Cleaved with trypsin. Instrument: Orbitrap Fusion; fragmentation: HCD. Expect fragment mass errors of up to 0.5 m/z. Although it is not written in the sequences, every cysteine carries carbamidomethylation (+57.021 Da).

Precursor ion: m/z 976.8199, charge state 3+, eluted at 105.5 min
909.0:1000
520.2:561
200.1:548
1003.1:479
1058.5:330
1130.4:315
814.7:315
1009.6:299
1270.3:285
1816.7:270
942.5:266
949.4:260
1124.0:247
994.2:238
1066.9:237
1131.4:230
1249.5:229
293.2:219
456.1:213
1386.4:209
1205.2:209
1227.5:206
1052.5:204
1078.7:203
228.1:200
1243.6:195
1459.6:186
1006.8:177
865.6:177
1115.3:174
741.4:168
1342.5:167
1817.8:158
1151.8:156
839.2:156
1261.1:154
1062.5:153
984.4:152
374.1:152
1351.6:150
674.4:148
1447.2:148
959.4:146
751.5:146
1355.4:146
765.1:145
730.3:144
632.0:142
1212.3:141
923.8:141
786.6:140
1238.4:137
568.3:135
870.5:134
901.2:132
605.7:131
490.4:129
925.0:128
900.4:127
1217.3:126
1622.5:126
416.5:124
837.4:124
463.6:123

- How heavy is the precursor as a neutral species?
  2927.438 Da, from (m/z − 1.00728) × 3.

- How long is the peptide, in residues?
  Residue count: 24.

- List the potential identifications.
  NLYEYLQSTPFISELFLENHNQTK (confident, 99%)

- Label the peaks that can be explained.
  a2 (200.1), b2 (228.1), b3-NH3 (374.1), y4 (490.4), b4 (520.2), y12(2+) (730.3), y6 (741.4), y13(2+) (786.6), y7 (870.5), y22(3+) (901.2), y15(2+) (909.0), y16(2+) (959.4), y17(2+) (1003.1), y18-NH3(2+) or y18-H2O(2+) (1058.5), y18(2+) (1066.9), y19(2+) (1124.0), y9 (1130.4), y9+i (1131.4), b19(2+) (1151.8), y20(2+) (1205.2), y10 (1243.6), y22(2+) (1351.6), y12 (1459.6), y15 (1816.7), y15+i (1817.8)

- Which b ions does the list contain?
  b2, b4 and b19.

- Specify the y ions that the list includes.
  y4, y6, y7, y9, y10, y12, y13, y15, y16, y17, y18, y19, y20 and y22.

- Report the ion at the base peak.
  You are looking at y15(2+) at m/z 909.0, which corresponds to the last 15 residues (PFISELFLENHNQTK), charge 2+.

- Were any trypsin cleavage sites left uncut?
  The peptide contains none.